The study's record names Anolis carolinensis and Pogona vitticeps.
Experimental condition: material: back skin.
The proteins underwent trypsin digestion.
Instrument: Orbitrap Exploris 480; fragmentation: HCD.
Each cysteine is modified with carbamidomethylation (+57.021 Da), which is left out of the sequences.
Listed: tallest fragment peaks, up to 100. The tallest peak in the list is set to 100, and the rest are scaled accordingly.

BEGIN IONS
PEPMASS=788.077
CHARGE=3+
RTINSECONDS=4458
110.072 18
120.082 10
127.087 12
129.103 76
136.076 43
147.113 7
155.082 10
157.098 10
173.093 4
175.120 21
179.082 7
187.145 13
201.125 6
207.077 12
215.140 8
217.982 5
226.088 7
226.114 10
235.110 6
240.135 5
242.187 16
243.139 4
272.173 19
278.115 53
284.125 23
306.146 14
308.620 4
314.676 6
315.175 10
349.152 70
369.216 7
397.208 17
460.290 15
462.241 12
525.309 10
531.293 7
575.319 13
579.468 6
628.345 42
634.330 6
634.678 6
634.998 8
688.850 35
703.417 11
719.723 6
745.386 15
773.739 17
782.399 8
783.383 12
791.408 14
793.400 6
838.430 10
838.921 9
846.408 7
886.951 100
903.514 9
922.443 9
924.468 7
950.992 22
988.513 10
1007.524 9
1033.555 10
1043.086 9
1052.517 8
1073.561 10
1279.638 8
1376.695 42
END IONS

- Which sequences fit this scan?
  1. [Carbamyl]-YAALKPGELPSCESLKDTIAR (0.90)

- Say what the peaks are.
  y16++ = 886.951; b3 = 349.152; b2 = 278.115; immonium Y = 136.076; y12 = 1376.695; y12++ = 688.850; internal-PGE = 284.125; y17++ = 950.992; y1 = 175.120; internal-PGEL = 397.208; internal-LK = 242.187; y13++ = 745.386; y4 = 460.290; y5 = 575.319; internal-TI-CO = 187.145; b4 = 462.241; b1 = 207.077; internal-PG-CO = 127.087; y6 = 703.417; y15++ = 838.430; internal-PG = 155.082; parent-NH3+++ = 782.399; y11 = 1279.638; internal-TI = 215.140; a1 = 179.082; internal-SL = 201.125

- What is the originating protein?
  Phosphoglycerate mutase (PGAM2, A0A6J0UGJ9, Pogona vitticeps), residues 142 to 162.

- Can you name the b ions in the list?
  b1, b2, b3 and b4.